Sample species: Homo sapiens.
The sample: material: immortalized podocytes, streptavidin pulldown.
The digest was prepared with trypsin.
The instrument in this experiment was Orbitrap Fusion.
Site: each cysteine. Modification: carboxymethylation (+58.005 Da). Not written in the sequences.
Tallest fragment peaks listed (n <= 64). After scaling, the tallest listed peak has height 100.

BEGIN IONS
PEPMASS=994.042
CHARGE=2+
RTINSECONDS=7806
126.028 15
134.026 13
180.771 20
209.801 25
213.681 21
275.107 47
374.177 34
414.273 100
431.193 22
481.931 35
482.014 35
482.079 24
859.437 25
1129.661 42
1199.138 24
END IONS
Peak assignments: 275.107 (b2); 374.177 (b3); 414.273 (y4); 431.193 (internal CVVA); 1129.661 (y11)
Shortlist:
  LCVVATNVAETSLTIPGIK (confidence 60%)
Precursor neutral mass: 1986.069 Da